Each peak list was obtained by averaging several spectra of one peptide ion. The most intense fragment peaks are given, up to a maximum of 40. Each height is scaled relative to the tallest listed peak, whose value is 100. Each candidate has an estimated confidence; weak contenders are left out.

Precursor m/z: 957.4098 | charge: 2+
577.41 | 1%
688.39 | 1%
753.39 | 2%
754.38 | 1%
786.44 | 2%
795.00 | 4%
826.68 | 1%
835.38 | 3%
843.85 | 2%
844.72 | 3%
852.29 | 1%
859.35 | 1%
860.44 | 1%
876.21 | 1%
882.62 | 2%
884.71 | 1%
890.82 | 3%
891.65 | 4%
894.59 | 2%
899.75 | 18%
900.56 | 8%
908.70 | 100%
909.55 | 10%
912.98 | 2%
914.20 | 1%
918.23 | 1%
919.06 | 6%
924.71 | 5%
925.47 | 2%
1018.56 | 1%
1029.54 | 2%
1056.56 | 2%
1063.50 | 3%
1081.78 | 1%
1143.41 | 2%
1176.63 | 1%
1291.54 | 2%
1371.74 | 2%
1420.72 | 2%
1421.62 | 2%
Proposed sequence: NIS[Phospho]VEDLNNEESNTQK - 0.70; NISVEDLNNEES[Phospho]NTQK - 0.15; NISVEDLNNEESNT[Phospho]QK - 0.10
Too few site-determining ions to place the modification firmly.
Fragment assignments for the first candidate: 753.39 b7-H3PO4, 795.00 y14-H3PO4(2+), 835.38 y7, 908.70 parent-H3PO4(2+), 1063.50 y9, 1420.72 y12, 1421.62 y12+i

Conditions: Origin (species): Plasmodium falciparum. Precursors were fragmented using CID. Fragments were measured at unit resolution, so match them within 0.5 m/z.